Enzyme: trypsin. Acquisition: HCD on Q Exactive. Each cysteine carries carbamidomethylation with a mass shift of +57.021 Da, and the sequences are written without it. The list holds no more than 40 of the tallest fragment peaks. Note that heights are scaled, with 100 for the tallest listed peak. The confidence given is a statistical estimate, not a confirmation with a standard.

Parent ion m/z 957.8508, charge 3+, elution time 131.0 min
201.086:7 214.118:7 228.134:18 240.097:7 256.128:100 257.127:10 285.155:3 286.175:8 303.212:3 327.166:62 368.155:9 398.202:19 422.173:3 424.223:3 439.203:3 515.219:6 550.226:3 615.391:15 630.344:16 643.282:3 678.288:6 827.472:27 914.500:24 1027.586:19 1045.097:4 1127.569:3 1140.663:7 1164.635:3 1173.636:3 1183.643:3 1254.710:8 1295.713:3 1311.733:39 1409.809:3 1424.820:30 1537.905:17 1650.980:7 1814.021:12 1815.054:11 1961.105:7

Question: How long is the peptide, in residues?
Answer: Its length is 26 residues.

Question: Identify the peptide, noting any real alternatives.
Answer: [Acetyl]-AAAAAEQQQFYLLLGNLLSPDNVVRK (99%)

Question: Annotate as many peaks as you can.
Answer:
201.086: AE internal
214.118: NV internal
228.134: a3
256.128: b3
285.155: LGN internal
303.212: y2
327.166: b4
398.202: b5
424.223: FYL internal
615.391: y5
827.472: y7
914.500: y8
1027.586: y9
1045.097: y18²⁺
1140.663: y10
1164.635: y20-NH3²⁺
1254.710: y11
1311.733: y12
1424.820: y13
1537.905: y14
1650.980: y15
1961.105: y17

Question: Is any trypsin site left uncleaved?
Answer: Uncut after R25; total 1.

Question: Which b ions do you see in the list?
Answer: b3, b4 and b5.

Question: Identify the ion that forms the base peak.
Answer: The signal at m/z 256.128 corresponds to b3, namely the first 3 residues (AAA), charge 1+.

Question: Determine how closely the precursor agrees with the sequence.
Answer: Taking 957.8503 as the calculated m/z, the error equals +0.5 ppm.